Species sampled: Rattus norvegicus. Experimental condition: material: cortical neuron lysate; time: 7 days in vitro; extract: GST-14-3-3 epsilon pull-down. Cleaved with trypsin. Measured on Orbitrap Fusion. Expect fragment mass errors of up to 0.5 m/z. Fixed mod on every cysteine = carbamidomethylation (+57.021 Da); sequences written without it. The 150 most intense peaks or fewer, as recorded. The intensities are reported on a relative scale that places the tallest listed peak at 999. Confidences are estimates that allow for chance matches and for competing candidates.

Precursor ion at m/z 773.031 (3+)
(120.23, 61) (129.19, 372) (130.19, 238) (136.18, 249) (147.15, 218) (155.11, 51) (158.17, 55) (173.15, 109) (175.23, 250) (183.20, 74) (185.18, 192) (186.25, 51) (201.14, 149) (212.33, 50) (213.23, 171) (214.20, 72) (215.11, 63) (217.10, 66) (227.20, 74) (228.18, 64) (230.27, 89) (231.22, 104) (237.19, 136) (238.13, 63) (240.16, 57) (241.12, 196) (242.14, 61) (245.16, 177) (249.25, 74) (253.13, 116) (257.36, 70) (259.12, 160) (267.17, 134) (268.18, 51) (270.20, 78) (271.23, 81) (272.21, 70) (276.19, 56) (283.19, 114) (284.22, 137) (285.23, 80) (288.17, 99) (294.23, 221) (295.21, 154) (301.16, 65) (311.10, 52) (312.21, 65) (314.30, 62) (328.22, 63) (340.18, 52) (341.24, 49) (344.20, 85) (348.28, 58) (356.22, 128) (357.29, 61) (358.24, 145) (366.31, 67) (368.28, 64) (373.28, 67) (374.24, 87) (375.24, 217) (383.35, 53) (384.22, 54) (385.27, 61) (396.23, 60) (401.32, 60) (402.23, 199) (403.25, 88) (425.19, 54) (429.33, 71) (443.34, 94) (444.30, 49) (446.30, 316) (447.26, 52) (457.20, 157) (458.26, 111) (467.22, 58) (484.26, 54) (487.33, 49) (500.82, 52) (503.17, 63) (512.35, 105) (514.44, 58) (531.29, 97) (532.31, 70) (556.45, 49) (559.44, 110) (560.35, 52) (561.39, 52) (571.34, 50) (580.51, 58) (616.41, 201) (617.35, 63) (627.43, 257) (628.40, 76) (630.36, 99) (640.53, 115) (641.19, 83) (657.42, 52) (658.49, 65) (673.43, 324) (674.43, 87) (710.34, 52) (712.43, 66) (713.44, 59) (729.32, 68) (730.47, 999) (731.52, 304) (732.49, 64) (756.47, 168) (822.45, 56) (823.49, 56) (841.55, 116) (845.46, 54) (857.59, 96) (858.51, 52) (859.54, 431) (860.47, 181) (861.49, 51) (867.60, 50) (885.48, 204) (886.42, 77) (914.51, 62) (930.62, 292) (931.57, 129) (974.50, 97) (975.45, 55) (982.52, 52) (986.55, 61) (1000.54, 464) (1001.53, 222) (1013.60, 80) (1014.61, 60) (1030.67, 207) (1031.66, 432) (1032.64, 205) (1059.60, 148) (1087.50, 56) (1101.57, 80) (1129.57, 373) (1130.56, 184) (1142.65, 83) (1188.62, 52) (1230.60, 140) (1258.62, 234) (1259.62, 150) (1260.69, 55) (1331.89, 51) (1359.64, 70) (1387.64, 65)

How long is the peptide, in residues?
Length: 21 residues.

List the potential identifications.
LRIEDEEDEEEAEGGGLASLR
Match confidence: 99%
Not ruled out: none

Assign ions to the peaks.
[(158.17, "y1-NH3"), (175.23, "y1"), (271.23, "y2-NH3"), (288.17, "y2"), (358.24, "y3-NH3"), (375.24, "y3"), (383.35, "b3"), (429.33, "y4-NH3"), (443.34, "b7^2+"), (446.30, "y4"), (447.26, "y4 isotope"), (512.35, "b4"), (559.44, "y5"), (560.35, "y5 isotope"), (616.41, "y6"), (617.35, "y6 isotope"), (627.43, "b5"), (628.40, "b5 isotope"), (673.43, "y7"), (674.43, "y7 isotope"), (712.43, "y8-H2O"), (730.47, "y8"), (731.52, "y8 isotope"), (756.47, "b6"), (841.55, "y9-H2O"), (859.54, "y9"), (860.47, "y9 isotope"), (885.48, "b7"), (886.42, "b7 isotope"), (930.62, "y10"), (931.57, "y10 isotope"), (982.52, "b8-H2O"), (1000.54, "b8"), (1001.53, "b8 isotope"), (1059.60, "y11"), (1101.57, "a9"), (1129.57, "b9"), (1130.56, "b9 isotope"), (1188.62, "y12"), (1258.62, "b10"), (1259.62, "b10 isotope"), (1387.64, "b11")]